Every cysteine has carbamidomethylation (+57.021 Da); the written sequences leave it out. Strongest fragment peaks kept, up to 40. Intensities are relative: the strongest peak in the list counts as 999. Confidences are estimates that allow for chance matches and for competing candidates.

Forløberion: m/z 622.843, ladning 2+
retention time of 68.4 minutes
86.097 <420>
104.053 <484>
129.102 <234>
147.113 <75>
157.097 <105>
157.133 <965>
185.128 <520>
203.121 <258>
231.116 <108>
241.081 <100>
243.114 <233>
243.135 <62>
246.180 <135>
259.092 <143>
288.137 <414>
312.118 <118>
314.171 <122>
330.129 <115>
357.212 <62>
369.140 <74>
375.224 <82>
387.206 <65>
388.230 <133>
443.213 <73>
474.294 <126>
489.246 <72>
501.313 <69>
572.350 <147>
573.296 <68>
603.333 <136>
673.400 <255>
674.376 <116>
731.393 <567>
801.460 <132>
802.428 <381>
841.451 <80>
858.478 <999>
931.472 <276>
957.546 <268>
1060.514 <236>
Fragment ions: 388.23 y3 +VNR, 501.31 y4 +I, 572.35 y5 +A, 673.40 y6 +T, 801.46 y7 +Q, 858.48 y8 +G, 957.55 y9 +V, 157.10 b2 +GV, 288.14 b3 +M, 387.21 b4 +V, 841.45 y8-17, 129.10 a2, 203.12 internal VM-28, 231.12 internal VM, 86.10 immonium L/I, 104.05 immonium M
Suggested sequence: GVMVGQTAIVNR, 0.99
Chemical formula: C52H93N17O16S
Theoretical neutral mass: 1243.6707 Da
Share of listed intensity explained: 46%
Bond coverage: 8 of 11
Source protein: Enterobactin synthase component F (entF, Q8XBV9)
Position in protein: 612-623
Observed mass: 1243.671 Da
Likely also present: ALEEAGAEVEVK/2 at m/z 622.82, with 147.11 y1, 185.13 b2, 246.18 y2, 314.17 b3, 375.22 y3, 443.21 b4, 474.29 y4, 603.33 y5, 674.38 y6, 731.39 y7, 802.43 y8, 931.47 y9, 1060.51 y10

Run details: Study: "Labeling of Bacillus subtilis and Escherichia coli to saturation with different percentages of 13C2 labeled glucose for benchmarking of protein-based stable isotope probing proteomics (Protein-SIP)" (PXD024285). Species in the dataset: Escherichia coli and Bacillus subtilis subsp. subtilis 6051-HGW. Experimental condition: strain: K12; material: cells; medium: M9 minimal medium with glucose; treatment: glucose-2-13C labeling; dose: 0% 13C2 glucose (natural abundance). Enzyme: trypsin. The spectra come from Q Exactive Plus, and fragmentation was by HCD.